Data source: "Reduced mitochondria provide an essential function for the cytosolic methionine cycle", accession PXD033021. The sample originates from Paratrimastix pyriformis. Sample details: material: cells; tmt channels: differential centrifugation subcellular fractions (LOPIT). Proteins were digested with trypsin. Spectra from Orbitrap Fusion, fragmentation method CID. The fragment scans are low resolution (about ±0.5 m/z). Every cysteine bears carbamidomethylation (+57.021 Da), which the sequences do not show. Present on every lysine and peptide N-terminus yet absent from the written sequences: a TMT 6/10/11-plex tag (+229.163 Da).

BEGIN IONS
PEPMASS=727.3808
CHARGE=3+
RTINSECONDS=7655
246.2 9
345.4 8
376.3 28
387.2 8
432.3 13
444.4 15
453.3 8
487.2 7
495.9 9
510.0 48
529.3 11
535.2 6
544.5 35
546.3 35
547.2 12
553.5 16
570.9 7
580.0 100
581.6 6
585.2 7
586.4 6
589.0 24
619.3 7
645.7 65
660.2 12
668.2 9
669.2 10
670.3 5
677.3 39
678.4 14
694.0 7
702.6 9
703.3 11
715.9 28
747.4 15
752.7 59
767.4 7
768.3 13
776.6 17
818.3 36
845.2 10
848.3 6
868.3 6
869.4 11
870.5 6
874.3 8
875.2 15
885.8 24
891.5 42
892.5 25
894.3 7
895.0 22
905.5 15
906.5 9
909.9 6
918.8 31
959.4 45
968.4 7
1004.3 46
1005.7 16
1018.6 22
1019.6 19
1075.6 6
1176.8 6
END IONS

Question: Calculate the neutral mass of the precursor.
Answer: First m/z − 1.00728, then × 3: 2179.121 Da.

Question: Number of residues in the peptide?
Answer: 18 amino acid residues.

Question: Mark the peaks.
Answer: 246.2 is y2, 345.4 is y3, 432.3 is y4, 546.3 is y5, 677.3 is y6, 776.6 is y7, 891.5 is y8, 1075.6 is y10, 619.3 is b3, 747.4 is b4, 905.5 is b6, 453.3 is b6++, 1018.6 is b7, 510.0 is b7++, 1176.8 is b9, 589.0 is b9++, 645.7 is b10++, 703.3 is b11++, 752.7 is b12++, 818.3 is b13++, 875.2 is b14++, 918.8 is b15++, 580.0 is b9-H2O++, 694.0 is b11-H2O++, 529.3 is y5-NH3 or y10-H2O++, 547.2 is y5 13C, 678.4 is y6 13C, 892.5 is y8 13C, 906.5 is b6 13C

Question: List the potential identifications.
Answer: EM(ox)IQTGISAIDVMNSVAR (high, 99%)

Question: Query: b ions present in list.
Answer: b3, b4, b6, b7, b9, b10, b11, b12, b13, b14 and b15.

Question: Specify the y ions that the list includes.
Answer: y2, y3, y4, y5, y6, y7, y8 and y10.

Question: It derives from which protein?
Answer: Vacuolar proton pump subunit B (PAPYR_10012, A0ABQ8U8N5), residues 126 to 143.

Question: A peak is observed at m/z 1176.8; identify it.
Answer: The signal at m/z 1176.8 is annotated b9: the first 9 residues (EMIQTGISA), charge 1+.